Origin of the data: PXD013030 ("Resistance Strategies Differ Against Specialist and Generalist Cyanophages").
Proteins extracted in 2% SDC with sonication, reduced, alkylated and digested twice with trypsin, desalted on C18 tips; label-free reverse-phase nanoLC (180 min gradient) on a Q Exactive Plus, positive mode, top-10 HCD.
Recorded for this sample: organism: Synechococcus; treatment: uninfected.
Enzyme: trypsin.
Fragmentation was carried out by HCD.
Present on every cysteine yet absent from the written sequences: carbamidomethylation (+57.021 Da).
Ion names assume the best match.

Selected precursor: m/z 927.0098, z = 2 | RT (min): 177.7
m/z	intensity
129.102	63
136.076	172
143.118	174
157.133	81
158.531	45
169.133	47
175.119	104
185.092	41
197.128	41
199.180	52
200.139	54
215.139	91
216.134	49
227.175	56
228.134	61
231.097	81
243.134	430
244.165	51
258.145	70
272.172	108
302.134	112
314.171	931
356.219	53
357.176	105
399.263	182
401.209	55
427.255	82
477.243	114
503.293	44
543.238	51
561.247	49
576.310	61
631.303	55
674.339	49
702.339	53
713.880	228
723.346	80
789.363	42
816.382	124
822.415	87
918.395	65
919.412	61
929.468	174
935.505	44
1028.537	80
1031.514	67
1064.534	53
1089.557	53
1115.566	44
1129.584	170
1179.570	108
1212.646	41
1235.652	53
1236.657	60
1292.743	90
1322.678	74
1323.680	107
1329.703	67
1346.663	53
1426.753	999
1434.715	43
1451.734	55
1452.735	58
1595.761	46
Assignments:
- 1426.753: y13
- 314.171: b3
- 243.134: b2
- 713.880: y13^2
- 399.263: a4
- 929.468: y8
- 1129.584: y10
- 816.382: y7
- 302.134: int(ATE)
- 272.172: y2
- 175.119: y1
- 215.139: a2
- 427.255: b4
- 231.097: int(TE)
- 1028.537: y9
- 1329.703: y12
- 228.134: int(IN)
- 631.303: y5
- 200.139: int(IN-CO)
- 702.339: y6
- 185.092: int(PS)
Suggested sequence: LEAIPSLTVINATEEPR, probability 90%
Mods: none; Monoisotopic mass: 1851.9942 Da; Precursor mass error: +5.9 ppm; Bonds covered: 12 of 16; Precursor neutral mass: 1852.005 Da